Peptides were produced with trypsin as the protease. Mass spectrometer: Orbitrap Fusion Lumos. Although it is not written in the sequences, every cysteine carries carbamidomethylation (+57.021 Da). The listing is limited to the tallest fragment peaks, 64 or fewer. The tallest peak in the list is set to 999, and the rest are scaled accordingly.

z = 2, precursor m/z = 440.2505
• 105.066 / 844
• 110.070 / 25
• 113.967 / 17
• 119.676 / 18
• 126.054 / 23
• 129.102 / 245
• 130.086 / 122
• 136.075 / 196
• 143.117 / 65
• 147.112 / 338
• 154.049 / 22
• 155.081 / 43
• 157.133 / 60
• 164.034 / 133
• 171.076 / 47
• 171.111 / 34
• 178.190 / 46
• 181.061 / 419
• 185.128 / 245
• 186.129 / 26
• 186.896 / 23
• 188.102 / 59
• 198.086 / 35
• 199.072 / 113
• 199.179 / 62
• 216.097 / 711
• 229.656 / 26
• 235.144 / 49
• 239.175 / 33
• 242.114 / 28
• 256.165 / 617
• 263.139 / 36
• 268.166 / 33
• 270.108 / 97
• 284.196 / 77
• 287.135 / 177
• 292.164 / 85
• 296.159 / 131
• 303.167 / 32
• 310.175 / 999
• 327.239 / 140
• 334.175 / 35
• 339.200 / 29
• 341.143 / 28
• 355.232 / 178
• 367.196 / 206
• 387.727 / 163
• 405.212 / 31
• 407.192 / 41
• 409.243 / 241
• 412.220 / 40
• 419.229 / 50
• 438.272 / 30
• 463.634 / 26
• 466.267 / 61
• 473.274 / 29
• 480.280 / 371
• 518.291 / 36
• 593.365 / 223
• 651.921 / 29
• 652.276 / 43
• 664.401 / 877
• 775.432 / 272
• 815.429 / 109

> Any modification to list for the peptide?
No.

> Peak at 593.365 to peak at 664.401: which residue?
The difference is 71.036, which corresponds to alanine (A), residue mass 71.037.

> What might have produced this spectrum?
SQALAVYK (0.99)

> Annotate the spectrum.
m/z 129.10: y1-H2O
m/z 130.09: y1-NH3
m/z 136.08: imm Y
m/z 143.12: internal-AV-CO
m/z 147.11: y1
m/z 157.13: internal-AL-CO
m/z 171.11: internal-AV
m/z 185.13: internal-AL
m/z 188.10: a2
m/z 198.09: b2-H2O
m/z 199.07: b2-NH3
m/z 216.10: b2
m/z 235.14: internal-VY-CO
m/z 256.17: internal-ALA
m/z 263.14: internal-VY
m/z 270.11: b3-NH3
m/z 284.20: internal-LAV
m/z 287.14: b3
m/z 292.16: y2-H2O
m/z 310.18: y2
m/z 334.18: internal-AVY
m/z 355.23: internal-ALAV
m/z 409.24: y3
m/z 480.28: y4
m/z 593.37: y5
m/z 664.40: y6
m/z 775.43: y7-NH3

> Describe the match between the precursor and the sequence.
The calculated m/z comes out at 440.2504, for an error of +0.3 ppm.

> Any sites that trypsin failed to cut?
Zero.

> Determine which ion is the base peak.
At m/z 310.175 the ion is y2, which denotes the last 2 residues (YK), charge 1+.

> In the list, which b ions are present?
b2 and b3.